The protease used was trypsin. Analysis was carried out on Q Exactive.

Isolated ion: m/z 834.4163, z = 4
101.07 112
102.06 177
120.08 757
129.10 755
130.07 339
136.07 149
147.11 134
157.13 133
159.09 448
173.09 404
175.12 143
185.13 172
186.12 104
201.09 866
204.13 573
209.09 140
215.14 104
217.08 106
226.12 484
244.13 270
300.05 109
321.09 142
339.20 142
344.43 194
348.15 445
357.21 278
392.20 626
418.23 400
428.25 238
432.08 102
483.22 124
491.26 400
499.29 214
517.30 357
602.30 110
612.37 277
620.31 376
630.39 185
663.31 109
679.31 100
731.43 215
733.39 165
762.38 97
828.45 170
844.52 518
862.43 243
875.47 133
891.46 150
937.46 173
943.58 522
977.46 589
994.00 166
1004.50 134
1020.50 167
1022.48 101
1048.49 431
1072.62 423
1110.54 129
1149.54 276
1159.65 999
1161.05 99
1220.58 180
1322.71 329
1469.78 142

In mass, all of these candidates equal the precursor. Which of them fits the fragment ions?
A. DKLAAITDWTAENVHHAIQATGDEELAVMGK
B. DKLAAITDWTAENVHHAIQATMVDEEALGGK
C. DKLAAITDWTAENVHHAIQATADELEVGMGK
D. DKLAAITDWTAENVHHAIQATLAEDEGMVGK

C, sequence DKLAAITDWTAENVHHAIQATADELEVGMGK. b and y ions with a match: 15 for A, 15 for B, 20 for C and 17 for D.

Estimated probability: 0.99
What each peak is:
internal AE	201.09
y1-H2O	129.10
y4	392.20
y9	977.46
y2	204.13
b2-H2O	226.12
imm(W)	159.09
y10	1048.49
internal TA	173.09
y5	491.26
y6	620.31
b3	357.21
b6	612.37
y11	1149.54
b2	244.13
y8	862.43
b4	428.25
b5	499.29
y12	1220.58
imm(E)	102.06
b17++	937.46
internal LA	185.13
b8	828.45
b18++	994.00
y7	733.39
b3-H2O	339.20
y1	147.11
internal LA-CO	157.13
y21++	1110.54
imm(Q)	101.07
y6-H2O	602.30
internal TD	217.08
y2-H2O	186.12
internal IT	215.14